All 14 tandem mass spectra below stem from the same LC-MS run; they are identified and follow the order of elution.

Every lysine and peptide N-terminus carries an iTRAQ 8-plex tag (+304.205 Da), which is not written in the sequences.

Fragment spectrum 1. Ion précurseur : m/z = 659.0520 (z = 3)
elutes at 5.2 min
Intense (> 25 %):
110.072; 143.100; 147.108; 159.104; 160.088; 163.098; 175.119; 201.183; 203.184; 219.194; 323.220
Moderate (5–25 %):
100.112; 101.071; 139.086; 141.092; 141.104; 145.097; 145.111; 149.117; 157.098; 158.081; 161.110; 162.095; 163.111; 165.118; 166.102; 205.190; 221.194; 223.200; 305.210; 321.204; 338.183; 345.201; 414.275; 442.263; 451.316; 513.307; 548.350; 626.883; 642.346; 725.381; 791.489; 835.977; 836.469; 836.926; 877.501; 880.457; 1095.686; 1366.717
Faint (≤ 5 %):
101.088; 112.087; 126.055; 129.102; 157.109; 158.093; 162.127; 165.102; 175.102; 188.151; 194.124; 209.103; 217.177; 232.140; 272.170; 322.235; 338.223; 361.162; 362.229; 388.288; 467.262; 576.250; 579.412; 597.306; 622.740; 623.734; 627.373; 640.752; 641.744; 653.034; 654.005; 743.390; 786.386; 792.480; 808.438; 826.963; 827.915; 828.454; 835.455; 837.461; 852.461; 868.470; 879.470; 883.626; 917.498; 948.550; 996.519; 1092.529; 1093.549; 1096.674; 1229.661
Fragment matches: 110.07 = H immonium, 305.21 = intact tag, 442.26 = b1, 451.32 = y1, 548.35 = y4 2+, 880.46 = b5, 414.28 = a1, 642.35 = b3, 1095.69 = y4, 513.31 = b2, 725.38 = b4-H2O, 743.39 = b4, 1092.53 = b7, 852.46 = a5, 883.63 = y2
Putative peptide: HAETHPDKK
Confidence in the match: probable, 90%
Other contenders: -
Species: Acanthochromis polyacanthus
Order not fixed by the main ion series: P6-D7

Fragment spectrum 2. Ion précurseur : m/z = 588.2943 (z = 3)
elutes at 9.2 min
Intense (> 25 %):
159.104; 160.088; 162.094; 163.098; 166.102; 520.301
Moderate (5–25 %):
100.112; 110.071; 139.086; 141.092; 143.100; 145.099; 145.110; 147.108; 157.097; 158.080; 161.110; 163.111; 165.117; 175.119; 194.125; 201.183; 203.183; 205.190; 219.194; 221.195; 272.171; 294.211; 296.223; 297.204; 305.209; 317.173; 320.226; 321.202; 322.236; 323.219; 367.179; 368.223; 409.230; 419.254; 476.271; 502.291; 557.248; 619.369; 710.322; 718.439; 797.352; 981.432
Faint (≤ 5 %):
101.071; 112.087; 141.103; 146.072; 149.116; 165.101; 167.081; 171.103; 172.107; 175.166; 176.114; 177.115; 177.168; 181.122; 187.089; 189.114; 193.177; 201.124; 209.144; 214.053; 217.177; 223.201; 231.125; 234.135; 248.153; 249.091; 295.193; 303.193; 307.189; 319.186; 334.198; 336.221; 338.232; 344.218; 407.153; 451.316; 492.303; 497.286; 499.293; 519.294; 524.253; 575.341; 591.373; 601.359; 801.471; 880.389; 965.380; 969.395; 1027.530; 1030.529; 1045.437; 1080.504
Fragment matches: 520.30 = b2, 409.23 = y3, 619.37 = b3, 175.12 = y1, 797.35 = y7, 272.17 = y2, 305.21 = intact tag, 110.07 = H immonium, 419.25 = b1, 502.29 = b2-H2O, 981.43 = y9-CH4SO, 718.44 = b4, 710.32 = y6, 880.39 = y8-CH4SO, 601.36 = b3-H2O, 524.25 = y4, 1080.50 = y10-CH4SO, 591.37 = a3, 801.47 = b5-H2O, 1045.44 = y9, 492.30 = a2, 112.09 = R-NH3 immonium
Putative peptide: NTVVTM(ox)SGEDHPR
Confidence in the match: secure, 99%
Other contenders: -
Species: Acanthochromis polyacanthus
Order not fixed by the main ion series: T5-M6, G8-E9

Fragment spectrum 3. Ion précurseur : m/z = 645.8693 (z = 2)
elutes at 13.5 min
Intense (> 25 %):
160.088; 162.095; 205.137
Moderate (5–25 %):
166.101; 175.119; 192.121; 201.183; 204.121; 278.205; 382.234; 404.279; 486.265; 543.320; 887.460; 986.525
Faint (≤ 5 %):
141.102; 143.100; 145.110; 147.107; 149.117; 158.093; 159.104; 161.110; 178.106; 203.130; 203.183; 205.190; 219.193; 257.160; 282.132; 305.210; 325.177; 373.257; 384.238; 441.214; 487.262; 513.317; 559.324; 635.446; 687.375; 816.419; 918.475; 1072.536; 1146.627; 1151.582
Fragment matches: 175.12 = y1, 887.46 = y8, 404.28 = b1, 687.38 = y6, 305.21 = intact tag, 918.48 = b6, 158.09 = y1-NH3, 257.16 = y2-NH3, 373.26 = y3, 816.42 = y7, 559.32 = y5
Putative peptide: VAEQGEVVR
Confidence in the match: probable, 90%
Other contenders: -
Species: Acanthochromis polyacanthus
Order not fixed by the main ion series: G5-E6

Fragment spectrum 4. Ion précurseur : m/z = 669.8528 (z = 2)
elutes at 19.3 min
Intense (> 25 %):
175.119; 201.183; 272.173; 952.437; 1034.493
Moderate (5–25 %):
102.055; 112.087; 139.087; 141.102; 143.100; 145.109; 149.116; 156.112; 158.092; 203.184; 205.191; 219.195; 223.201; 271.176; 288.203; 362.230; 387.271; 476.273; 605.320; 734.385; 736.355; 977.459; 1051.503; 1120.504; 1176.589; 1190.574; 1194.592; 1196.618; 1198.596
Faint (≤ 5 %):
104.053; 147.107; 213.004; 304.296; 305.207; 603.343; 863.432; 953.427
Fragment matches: 175.12 = y1, 1034.49 = b7-NH3, 952.44 = b6, 387.27 = y3, 271.18 = y2-NH3, 605.32 = b3, 362.23 = b1, 734.39 = y6, 158.09 = y1-NH3, 1051.50 = b7, 476.27 = b2, 977.46 = y8, 102.06 = E immonium, 112.09 = R-NH3 immonium, 288.20 = y2, 736.36 = b4, 863.43 = y7, 603.34 = y5, 104.05 = M immonium
Putative peptide: GNEMSEVLR
Confidence in the match: secure, 99%
Other contenders: -
Order not fixed by the main ion series: S5-E6

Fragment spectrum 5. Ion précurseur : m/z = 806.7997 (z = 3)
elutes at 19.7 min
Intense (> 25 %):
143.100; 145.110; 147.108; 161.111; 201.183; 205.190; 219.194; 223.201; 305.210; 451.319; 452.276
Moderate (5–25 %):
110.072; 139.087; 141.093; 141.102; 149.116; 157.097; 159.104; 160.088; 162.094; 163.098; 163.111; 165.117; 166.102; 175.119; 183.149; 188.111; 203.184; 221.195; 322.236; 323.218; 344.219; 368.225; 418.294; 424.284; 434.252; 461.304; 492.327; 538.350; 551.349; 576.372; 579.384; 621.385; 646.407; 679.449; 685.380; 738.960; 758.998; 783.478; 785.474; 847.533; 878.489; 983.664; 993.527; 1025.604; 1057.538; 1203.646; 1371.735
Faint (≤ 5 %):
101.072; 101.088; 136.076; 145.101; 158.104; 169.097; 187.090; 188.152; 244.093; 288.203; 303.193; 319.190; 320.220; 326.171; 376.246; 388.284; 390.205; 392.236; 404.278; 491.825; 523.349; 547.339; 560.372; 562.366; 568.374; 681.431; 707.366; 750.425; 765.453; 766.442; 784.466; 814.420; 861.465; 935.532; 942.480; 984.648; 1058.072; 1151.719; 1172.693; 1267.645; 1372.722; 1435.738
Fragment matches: 452.28 = b1, 451.32 = y1, 305.21 = intact tag, 492.33 = b3 2+, 551.35 = b2, 576.37 = b5 2+, 538.35 = y2, 621.39 = y3-CH4SO, 983.66 = b3, 1371.74 = y10-CH4SO, 424.28 = a1, 1203.65 = y8-CH4SO, 738.96 = b8 2+, 878.49 = y5-CH4SO, 685.38 = y3, 750.43 = y4-CH4SO, 1151.72 = b5, 1435.74 = y10, 942.48 = y5, 1267.65 = y8, 523.35 = a2, 814.42 = y4, 681.43 = b7 2+, 101.07 = Q immonium
Putative peptide: FVKPAPIDQEM(ox)SK
Confidence in the match: secure, 99%
Other contenders: -
Species: Acanthochromis polyacanthus
Order not fixed by the main ion series: P4-A5, P6-I7

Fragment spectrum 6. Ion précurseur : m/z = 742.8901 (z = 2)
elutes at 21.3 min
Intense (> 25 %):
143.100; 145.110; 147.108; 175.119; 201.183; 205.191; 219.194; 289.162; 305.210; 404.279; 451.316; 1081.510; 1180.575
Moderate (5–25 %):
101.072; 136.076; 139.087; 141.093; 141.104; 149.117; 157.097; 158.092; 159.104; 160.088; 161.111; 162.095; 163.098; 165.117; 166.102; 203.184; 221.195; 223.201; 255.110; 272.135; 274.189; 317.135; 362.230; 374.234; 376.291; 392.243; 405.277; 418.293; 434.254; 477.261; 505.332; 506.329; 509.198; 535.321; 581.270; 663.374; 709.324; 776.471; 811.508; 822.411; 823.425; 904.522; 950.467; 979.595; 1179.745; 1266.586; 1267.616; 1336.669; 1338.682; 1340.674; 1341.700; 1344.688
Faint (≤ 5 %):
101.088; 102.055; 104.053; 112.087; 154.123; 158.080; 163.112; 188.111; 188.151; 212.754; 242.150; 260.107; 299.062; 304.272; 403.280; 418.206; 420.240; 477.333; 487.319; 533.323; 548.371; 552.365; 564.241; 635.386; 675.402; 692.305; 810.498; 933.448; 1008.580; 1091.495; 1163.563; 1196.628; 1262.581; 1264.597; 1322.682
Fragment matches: 404.28 = b1, 1081.51 = y8, 175.12 = y1, 289.16 = y2, 305.21 = intact tag, 663.37 = b3, 272.14 = y2-NH3, 950.47 = y7, 822.41 = y6, 535.32 = b2, 136.08 = Y immonium, 709.32 = y5, 158.09 = y1-NH3, 581.27 = y4, 904.52 = b5, 776.47 = b4, 101.07 = Q immonium, 112.09 = R-NH3 immonium, 692.31 = y5-NH3, 104.05 = M immonium, 933.45 = y7-NH3, 418.21 = y3, 102.06 = E immonium, 564.24 = y4-NH3, 635.39 = a3, 1196.63 = b7
Putative peptide: VMQLQYENR
Confidence in the match: probable, 90%
Other contenders: -
Order not fixed by the main ion series: none

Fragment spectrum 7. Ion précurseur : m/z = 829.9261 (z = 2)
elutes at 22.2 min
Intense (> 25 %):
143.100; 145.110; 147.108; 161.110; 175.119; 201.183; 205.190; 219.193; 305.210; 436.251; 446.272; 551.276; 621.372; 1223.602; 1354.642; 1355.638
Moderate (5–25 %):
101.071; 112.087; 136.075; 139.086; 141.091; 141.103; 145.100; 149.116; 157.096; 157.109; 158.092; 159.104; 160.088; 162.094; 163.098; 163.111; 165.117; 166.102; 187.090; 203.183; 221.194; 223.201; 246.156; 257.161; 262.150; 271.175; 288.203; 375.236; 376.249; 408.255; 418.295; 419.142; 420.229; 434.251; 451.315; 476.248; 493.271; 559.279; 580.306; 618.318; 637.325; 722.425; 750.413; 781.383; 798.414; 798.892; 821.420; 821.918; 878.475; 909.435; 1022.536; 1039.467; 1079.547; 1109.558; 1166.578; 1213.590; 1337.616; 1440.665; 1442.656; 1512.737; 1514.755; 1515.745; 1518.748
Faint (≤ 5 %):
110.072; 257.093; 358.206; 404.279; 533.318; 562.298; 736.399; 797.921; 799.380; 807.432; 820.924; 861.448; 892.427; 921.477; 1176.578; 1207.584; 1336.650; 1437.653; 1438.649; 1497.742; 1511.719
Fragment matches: 175.12 = y1, 446.27 = y4, 1355.64 = b11-NH3 isotope, 436.25 = b1, 1354.64 = b11-NH3, 1223.60 = y12, 305.21 = intact tag, 408.26 = a1, 136.08 = Y immonium, 878.48 = b6, 750.41 = b5, 637.33 = b4, 158.09 = y1-NH3, 493.27 = b2, 781.38 = y7, 1213.59 = b9, 288.20 = y2, 1079.55 = y10, 112.09 = R-NH3 immonium, 821.92 = prec-NH3 2+ isotope, 618.32 = y6, 909.44 = y8, 1166.58 = y11, 271.18 = y2-NH3, 580.31 = b3, 821.42 = prec-NH3 2+, 375.24 = y3, 1022.54 = y9, 101.07 = Q immonium, 157.11 = y1-H2O, 562.30 = b3-H2O, 820.92 = prec-H2O 2+, 892.43 = y8-NH3, 861.45 = b6-NH3, 358.21 = y3-NH3
Putative peptide: MGSGIQYGDASLR
Confidence in the match: secure, 99%
Other contenders: -
Order not fixed by the main ion series: G8-D9
Apparently also in the isolation window: MDSTNADALYVR (2+), giving 551.28 = b2, 621.37 = y5, 736.40 = y6, 807.43 = y7, 921.48 = y8, 1039.47 = b7, 1109.56 = y10

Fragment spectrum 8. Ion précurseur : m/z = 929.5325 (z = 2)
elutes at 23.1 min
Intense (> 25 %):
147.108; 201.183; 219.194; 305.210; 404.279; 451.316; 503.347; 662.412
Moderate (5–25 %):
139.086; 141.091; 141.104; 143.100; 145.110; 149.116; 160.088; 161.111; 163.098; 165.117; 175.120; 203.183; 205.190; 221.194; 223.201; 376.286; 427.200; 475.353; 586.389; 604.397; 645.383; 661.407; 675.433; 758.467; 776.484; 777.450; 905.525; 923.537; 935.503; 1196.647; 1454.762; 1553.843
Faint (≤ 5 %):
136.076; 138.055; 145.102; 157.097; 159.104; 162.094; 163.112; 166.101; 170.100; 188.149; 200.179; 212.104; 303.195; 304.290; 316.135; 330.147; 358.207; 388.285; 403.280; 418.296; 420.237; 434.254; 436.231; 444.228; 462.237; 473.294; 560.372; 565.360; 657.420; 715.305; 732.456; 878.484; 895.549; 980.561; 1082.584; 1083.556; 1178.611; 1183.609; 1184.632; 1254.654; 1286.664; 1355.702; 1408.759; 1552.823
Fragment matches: 662.41 = y3, 404.28 = b1, 503.35 = b2, 305.21 = intact tag, 451.32 = y1, 1196.65 = b9, 675.43 = b4, 376.29 = a1, 604.40 = b3, 776.48 = b5, 586.39 = b3-H2O, 935.50 = y6, 758.47 = b5-H2O, 1454.76 = y11, 777.45 = y4, 905.53 = b6-H2O, 645.38 = y3-NH3, 475.35 = a2, 923.54 = b6, 1355.70 = y10, 657.42 = b4-H2O, 1183.61 = y8, 1254.65 = y9, 565.36 = y2, 1082.58 = y7, 980.56 = b7, 878.48 = y5, 895.55 = a6, 212.10 = internal PN
Putative peptide: VVTATFGTDPNK
Confidence in the match: secure, 99%
Other contenders: -
Species: Acanthochromis polyacanthus
Order not fixed by the main ion series: none

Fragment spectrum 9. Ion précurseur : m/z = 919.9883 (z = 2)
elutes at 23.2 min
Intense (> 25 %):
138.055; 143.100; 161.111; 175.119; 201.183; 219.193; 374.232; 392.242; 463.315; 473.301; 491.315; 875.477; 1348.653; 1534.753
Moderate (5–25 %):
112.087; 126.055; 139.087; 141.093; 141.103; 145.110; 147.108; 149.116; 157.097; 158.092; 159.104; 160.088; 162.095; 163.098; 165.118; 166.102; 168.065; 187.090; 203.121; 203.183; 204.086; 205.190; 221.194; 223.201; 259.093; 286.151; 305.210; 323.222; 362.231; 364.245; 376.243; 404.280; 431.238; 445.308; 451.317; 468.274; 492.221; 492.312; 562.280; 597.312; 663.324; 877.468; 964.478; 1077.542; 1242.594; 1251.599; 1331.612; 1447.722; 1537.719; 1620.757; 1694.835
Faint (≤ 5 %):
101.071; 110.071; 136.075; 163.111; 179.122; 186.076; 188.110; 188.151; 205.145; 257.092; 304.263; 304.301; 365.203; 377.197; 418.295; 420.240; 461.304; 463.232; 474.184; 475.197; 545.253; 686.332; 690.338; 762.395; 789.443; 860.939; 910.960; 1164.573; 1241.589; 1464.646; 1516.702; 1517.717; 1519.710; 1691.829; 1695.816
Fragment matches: 392.24 = b1, 1348.65 = y13, 491.32 = b2, 175.12 = y1, 463.32 = a2, 473.30 = b2-H2O, 875.48 = y8, 1447.72 = y14, 1331.61 = y13-NH3, 663.32 = y6, 964.48 = b7, 431.24 = y4, 1077.54 = y10, 1251.60 = y12, 112.09 = R-NH3 immonium, 364.25 = a1, 158.09 = y1-NH3, 286.15 = y2-NH3, 562.28 = y5, 545.25 = y5-NH3, 1164.57 = y11, 474.18 = internal PSSSD, 762.40 = y7, 101.07 = Q immonium
Putative peptide: SVPSSSDLVTMGAQR
Confidence in the match: probable, 90%
Other contenders: -
Species: Acanthochromis polyacanthus
Order not fixed by the main ion series: S6-D7, G12-Q14

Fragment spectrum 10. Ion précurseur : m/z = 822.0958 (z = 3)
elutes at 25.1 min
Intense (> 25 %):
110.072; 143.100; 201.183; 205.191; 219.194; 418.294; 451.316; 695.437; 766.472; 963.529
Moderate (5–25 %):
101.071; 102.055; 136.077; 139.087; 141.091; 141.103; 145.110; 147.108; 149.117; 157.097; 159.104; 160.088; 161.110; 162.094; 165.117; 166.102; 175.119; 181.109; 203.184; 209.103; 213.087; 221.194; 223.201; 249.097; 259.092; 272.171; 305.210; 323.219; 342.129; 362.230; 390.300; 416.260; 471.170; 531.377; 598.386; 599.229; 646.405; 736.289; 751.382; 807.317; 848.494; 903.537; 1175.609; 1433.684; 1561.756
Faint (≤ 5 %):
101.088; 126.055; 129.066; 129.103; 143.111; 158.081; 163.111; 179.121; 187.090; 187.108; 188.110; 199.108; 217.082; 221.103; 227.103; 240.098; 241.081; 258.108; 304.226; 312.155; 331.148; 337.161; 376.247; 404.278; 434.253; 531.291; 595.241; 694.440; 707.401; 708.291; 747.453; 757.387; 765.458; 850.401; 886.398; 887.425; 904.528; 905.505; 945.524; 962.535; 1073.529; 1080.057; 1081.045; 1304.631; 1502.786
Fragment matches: 110.07 = H immonium, 695.44 = y3, 963.53 = b6, 451.32 = y1, 418.29 = b1, 766.47 = y4, 646.41 = b3, 305.21 = intact tag, 209.10 = internal HA, 531.38 = b2, 1561.76 = b11, 101.07 = Q immonium, 213.09 = internal DP, 342.13 = internal PDE, 903.54 = y5, 598.39 = y2, 181.11 = internal HA-CO, 102.06 = E immonium, 390.30 = a1, 1175.61 = b8, 1433.68 = b10, 471.17 = internal PDEE, 848.49 = b5, 599.23 = internal PDEEQ, 259.09 = internal EE, 751.38 = y10 2+, 736.29 = internal PDEEQH, 945.52 = b6-H2O, 1304.63 = b9, 747.45 = b4, 337.16 = internal QHA, 240.10 = internal EQ-H2O, 850.40 = y12-H2O 2+, 241.08 = internal EE-H2O, 258.11 = internal EQ, 217.08 = internal DT
Putative peptide: LLDTTDPDEEQHAPFK
Confidence in the match: secure, 99%
Other contenders: -
Species: Acanthochromis polyacanthus
Order not fixed by the main ion series: P7-D8
Apparently also in the isolation window: GPTFPEPLKEPEDLQR (3+), giving 175.12 = y1, 416.26 = y3, 531.29 = y4, 707.40 = b4, 757.39 = y6

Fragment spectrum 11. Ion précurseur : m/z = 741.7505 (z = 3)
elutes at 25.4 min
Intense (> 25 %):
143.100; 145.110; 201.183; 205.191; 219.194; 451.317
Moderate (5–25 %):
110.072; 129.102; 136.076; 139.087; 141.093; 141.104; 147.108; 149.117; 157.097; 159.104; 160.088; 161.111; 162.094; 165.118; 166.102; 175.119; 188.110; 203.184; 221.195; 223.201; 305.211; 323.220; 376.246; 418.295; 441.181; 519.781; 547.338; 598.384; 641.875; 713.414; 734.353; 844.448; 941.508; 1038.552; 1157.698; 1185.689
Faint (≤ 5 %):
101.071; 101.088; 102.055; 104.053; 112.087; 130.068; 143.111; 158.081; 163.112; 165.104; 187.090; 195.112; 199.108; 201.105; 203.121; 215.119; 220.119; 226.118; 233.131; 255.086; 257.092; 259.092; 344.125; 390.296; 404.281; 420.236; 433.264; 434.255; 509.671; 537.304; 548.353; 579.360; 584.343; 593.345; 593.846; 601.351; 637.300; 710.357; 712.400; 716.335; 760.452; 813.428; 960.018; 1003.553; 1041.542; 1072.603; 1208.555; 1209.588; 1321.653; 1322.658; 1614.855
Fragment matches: 451.32 = y1, 598.38 = y2, 305.21 = intact tag, 418.30 = b1, 1157.70 = a9, 1185.69 = b9, 1038.55 = y6, 941.51 = y5, 547.34 = b2, 519.78 = y6 2+, 713.41 = y3, 844.45 = y4, 641.88 = b10 2+, 813.43 = b13 2+, 1072.60 = b8, 102.06 = E immonium, 593.85 = b9 2+ isotope, 760.45 = b4, 104.05 = M immonium, 593.35 = b9 2+, 112.09 = R-NH3 immonium, 584.34 = b9-H2O 2+, 390.30 = a1
Putative peptide: IEGRPGASLPPMDFK
Confidence in the match: secure, 99%
Other contenders: -
Order not fixed by the main ion series: G3-R4, P5-S8

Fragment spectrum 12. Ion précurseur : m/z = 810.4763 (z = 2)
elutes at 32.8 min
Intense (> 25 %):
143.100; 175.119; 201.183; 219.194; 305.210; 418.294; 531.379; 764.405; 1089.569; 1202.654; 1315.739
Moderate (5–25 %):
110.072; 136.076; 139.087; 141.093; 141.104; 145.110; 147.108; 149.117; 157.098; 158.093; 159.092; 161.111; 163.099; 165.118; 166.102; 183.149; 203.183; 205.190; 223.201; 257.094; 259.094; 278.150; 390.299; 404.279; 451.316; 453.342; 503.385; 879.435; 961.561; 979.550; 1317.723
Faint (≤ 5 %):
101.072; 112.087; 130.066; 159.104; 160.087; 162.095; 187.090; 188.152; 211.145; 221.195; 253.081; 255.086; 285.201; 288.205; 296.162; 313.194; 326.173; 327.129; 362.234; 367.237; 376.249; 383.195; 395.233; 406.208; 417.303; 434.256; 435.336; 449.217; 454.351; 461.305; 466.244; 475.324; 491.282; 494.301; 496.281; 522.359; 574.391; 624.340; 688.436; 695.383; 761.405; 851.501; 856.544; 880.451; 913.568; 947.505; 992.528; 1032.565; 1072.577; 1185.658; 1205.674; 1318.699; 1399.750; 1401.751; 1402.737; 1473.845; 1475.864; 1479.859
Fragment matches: 418.29 = b1, 1089.57 = y10, 764.41 = y7, 1202.65 = y11, 531.38 = b2, 175.12 = y1, 305.21 = intact tag, 390.30 = a1, 136.08 = Y immonium, 879.44 = y8, 503.39 = a2, 158.09 = y1-NH3, 856.54 = b5, 101.07 = Q immonium, 112.09 = R-NH3 immonium, 466.24 = y4, 326.17 = internal PLD, 913.57 = b6, 496.28 = internal PLDGL, 383.20 = internal PLDG, 449.22 = y4-NH3
Putative peptide: ILPLDGLQAGYR
Confidence in the match: secure, 99%
Other contenders: -
Order not fixed by the main ion series: P3-L4, L7-Q8, A9-Y11

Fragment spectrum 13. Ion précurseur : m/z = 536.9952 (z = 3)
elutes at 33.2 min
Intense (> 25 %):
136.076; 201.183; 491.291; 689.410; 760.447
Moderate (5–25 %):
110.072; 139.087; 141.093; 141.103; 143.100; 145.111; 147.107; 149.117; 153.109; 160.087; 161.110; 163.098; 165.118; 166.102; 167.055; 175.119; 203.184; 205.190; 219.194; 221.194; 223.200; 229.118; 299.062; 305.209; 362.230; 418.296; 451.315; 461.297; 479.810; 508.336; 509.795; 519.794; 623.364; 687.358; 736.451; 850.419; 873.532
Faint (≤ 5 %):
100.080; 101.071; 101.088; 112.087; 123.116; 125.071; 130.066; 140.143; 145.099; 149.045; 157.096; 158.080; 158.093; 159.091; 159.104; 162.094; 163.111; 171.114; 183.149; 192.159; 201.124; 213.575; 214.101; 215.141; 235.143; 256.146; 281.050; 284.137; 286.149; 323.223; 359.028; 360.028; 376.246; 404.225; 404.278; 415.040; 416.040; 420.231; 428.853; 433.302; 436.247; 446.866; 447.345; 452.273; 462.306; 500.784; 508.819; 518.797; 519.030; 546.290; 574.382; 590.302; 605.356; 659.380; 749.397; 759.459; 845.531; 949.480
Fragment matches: 760.45 = b5, 689.41 = b4, 508.34 = y2, 623.36 = y3, 305.21 = intact tag, 451.32 = y1, 461.30 = b2, 873.53 = b6, 736.45 = y4, 362.23 = b1, 845.53 = a6, 433.30 = a2, 605.36 = y3-H2O, 574.38 = b3, 452.27 = y6-NH3 2+
Putative peptide: GVLDALLDGK
Confidence in the match: secure, 99%
Other contenders: -
Species: Acanthochromis polyacanthus
Order not fixed by the main ion series: none

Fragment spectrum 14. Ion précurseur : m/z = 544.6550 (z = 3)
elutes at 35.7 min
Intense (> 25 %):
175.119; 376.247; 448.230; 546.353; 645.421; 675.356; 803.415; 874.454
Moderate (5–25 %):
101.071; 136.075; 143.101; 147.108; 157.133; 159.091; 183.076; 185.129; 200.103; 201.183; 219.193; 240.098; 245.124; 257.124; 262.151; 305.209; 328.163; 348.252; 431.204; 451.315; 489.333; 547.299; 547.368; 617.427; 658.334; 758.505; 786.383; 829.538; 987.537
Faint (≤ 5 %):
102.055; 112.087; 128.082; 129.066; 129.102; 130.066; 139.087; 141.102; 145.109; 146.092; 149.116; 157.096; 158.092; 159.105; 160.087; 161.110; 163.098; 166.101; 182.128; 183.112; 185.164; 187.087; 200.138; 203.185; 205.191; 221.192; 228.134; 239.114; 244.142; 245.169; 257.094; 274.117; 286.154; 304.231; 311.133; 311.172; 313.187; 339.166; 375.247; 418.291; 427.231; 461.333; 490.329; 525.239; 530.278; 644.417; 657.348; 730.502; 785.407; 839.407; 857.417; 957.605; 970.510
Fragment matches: 546.35 = b3, 645.42 = b4, 376.25 = b1, 448.23 = y3, 874.45 = y7, 803.42 = y6, 175.12 = y1, 675.36 = y5, 547.30 = y4, 262.15 = y2, 758.51 = b5, 617.43 = a4, 101.07 = Q immonium, 489.33 = b2, 159.09 = W immonium, 200.10 = internal AQ, 786.38 = y6-NH3, 987.54 = y8, 245.12 = y2-NH3, 185.13 = internal LA, 157.13 = internal LA-CO, 431.20 = y3-NH3, 829.54 = b6, 658.33 = y5-NH3, 348.25 = a1, 257.12 = internal QQ, 328.16 = internal AQQ, 158.09 = y1-NH3, 129.10 = internal GV-CO, 461.33 = a2, 112.09 = R-NH3 immonium, 857.42 = y7-NH3, 228.13 = internal QV, 785.41 = y6-H2O, 657.35 = y5-H2O, 286.15 = internal VW, 200.14 = internal QV-CO, 427.23 = internal AQQV, 313.19 = internal LAQ, 957.61 = b7, 970.51 = y8-NH3, 274.12 = internal WS, 157.10 = internal GV, 530.28 = y4-NH3, 244.14 = y2-H2O
Putative peptide: ALGVLAQQVWSR
Confidence in the match: secure, 99%
Other contenders: -
Order not fixed by the main ion series: none

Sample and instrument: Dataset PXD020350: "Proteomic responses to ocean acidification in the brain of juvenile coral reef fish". Sample origin: Acanthochromis polyacanthus. Sample details: material: whole brain; time: juvenile, 5 weeks old; extract: protein, tryptic peptides, SCX fractionated; mixed channels: control and elevated CO2 (short-term, long-term, inter-generational) for sensitive and tolerant parental phenotypes. Peptides were generated by digestion with trypsin. Instrument: Q Exactive HF.